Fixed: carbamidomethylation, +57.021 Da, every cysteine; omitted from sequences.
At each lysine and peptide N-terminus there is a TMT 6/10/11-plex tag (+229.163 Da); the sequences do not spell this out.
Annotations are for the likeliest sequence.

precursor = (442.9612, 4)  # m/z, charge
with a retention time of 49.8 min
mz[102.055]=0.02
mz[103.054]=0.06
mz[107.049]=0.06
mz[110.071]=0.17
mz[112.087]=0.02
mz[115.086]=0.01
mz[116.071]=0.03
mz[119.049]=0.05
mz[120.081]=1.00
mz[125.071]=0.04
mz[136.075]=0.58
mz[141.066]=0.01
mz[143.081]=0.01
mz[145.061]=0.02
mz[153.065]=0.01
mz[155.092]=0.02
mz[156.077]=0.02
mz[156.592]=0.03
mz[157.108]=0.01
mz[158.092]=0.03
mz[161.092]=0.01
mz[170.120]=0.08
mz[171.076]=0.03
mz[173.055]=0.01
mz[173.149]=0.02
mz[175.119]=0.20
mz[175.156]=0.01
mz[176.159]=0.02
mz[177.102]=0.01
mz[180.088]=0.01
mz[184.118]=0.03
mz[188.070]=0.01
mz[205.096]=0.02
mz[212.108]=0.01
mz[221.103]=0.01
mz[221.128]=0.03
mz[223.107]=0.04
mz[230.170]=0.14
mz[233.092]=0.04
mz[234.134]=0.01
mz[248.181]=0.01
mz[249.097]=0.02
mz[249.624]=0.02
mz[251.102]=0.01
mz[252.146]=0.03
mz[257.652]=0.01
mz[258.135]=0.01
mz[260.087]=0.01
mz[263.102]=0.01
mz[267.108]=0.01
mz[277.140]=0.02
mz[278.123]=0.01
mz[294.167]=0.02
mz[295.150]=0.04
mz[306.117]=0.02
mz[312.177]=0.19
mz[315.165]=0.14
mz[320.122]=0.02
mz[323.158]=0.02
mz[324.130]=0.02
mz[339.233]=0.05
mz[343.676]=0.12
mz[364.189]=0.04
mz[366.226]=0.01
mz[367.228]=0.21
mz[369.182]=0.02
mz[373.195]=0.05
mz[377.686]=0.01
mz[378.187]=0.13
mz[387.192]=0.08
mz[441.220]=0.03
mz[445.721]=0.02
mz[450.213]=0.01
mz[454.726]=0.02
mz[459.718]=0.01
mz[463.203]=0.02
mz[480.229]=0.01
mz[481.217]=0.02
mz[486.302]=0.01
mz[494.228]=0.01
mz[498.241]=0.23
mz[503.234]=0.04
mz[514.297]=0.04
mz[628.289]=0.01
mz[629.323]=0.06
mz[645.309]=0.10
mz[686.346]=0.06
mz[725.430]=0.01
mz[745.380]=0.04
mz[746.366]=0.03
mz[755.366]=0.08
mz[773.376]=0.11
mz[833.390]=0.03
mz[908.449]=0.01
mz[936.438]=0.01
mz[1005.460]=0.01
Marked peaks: y1 +R 175.119; y2 +H 312.177; y2++ 156.592; y3 +E 441.220; y4 +G 498.241; y4++ 249.624; y5 +F 645.309; y5++ 323.158; y7 +ST 833.390; b1 +H 367.228; b1++ 184.118; b2 +F 514.297; b2++ 257.652; b3 +D 629.323; b3++ 315.165; b4 +G 686.346; b4++ 343.676; b5 +S 773.376; b5++ 387.192; b6 +Y 936.438; y1-H2O 157.108; y1-NH3 158.092; y2-H2O 294.167; y2-NH3 295.150; y3-H2O++ 212.108; y4-H2O 480.229; y4-NH3 481.217; y5-NH3 628.289; b5-H2O 755.366; b5-H2O++ 378.187; b6-H2O++ 459.718; b7-H2O 1005.460; b7-H2O++ 503.234; a1 339.233; a2 486.302; a5 745.380; a6 908.449; internal-GS 145.061; internal-DG 173.055; internal-FG-CO 177.102; internal-FG 205.096; internal-SY-CO 223.107; internal-SY-H2O 233.092; internal-EH-H2O 249.097; internal-SY 251.102; internal-DGS 260.087; internal-FD 263.102; internal-EH 267.108; internal-GEH-H2O 306.117; internal-FDG 320.122; internal-GEH 324.130; imm. E 102.055; imm. H 110.071; imm. R-NH3 112.087; imm. F 120.081; imm. Y 136.075; tag ion 230.170
Plausible peptides:
- HFDGSYSTFGEHR 99%
Monoisotopic mass: 1767.8168 Da; Intensity explained: 83%; Bonds covered: 11 of 12; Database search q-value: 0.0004; Taxon: Bos taurus; Residues whose order the peaks leave open: S7-T8

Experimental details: Taxon: Bos taurus. Experimental condition: strain: Holstein; material: blood plasma. Proteins were proteolysed with trypsin. The measurements were made on Q Exactive Plus.